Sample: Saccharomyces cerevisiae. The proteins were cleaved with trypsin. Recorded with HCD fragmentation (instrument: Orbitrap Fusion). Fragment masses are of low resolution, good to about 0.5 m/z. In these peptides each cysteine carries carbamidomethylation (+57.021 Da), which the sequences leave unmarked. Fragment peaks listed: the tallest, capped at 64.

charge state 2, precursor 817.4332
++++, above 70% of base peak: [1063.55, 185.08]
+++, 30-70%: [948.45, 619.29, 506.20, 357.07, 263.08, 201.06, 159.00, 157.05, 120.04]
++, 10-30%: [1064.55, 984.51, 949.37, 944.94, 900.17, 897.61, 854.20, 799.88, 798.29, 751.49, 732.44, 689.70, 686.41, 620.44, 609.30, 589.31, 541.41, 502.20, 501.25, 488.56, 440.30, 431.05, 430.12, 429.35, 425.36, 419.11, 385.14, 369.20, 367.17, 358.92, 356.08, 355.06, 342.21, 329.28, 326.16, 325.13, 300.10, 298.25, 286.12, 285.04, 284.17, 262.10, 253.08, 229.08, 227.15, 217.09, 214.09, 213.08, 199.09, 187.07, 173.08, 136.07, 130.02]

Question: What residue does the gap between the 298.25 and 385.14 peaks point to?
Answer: Subtraction gives 86.89, which matches the residue mass of serine (S) (87.03).

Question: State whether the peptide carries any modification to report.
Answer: The answer is no.

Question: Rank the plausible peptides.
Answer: AILSWDESILSRPF
Probability: 0.99
Close rivals: none

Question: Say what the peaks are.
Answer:
y2: 263.08
y3: 419.11
y4: 506.20
y5: 619.29
y6: 732.44
y8: 948.45
y9: 1063.55
b2: 185.08
b3: 298.25
b4: 385.14
b4-H2O: 367.17
a2: 157.05
b6 or b12++: 686.41
imm F: 120.04
imm W: 159.00
y5 isotope: 620.44
y8 isotope: 949.37
y9 isotope: 1064.55